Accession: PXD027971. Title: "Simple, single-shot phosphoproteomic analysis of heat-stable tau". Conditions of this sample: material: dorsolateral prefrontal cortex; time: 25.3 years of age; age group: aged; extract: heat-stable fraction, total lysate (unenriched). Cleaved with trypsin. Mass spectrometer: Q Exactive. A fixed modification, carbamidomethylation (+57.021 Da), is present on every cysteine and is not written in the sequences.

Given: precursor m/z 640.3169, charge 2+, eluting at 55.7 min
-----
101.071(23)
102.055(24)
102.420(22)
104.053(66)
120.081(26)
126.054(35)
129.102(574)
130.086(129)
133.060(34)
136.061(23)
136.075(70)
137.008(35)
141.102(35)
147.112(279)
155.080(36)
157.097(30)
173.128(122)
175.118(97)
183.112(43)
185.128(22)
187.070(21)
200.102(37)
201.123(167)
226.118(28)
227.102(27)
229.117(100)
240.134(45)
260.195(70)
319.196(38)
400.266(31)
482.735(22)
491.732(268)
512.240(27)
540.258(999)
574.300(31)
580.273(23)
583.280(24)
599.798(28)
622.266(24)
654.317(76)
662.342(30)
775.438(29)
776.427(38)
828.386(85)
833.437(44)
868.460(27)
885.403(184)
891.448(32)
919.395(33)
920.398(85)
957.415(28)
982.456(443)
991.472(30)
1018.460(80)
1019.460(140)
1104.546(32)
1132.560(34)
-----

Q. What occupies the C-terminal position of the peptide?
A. Arginine, written R.

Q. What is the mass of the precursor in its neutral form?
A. 1278.619 Da, from (m/z − 1.00728) × 2.

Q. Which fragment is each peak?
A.
175.118  y_1 +R
512.240  y_4 +SSY
583.280  y_5 +A
654.317  y_6 +A
828.386  y_8 +SS
885.403  y_9 +G
982.456  y_10 +P
491.732  y_10^2+
540.258  y_11^2+ +P
201.123  b_2 +LS
183.112  b_2-H2O
173.128  a_2
155.080  int(PG)
136.075  immonium Y

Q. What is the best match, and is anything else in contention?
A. LSPPGSSAASSYR
Certainty: 99%
Other candidates: nothing close

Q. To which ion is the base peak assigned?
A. At m/z 540.258 the ion is y_11^2+, which denotes the last 11 residues (PPGSSAASSYR), charge 2+.

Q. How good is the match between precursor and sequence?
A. The m/z should be 640.3175 in theory, so the error is -0.9 ppm.

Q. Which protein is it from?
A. Emerin (EMD, F7GCL3, Macaca mulatta), residues 48 to 60.

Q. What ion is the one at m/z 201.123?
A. The peak at m/z 201.123 comes from b_2, that is, the first 2 residues (LS), charge 1+.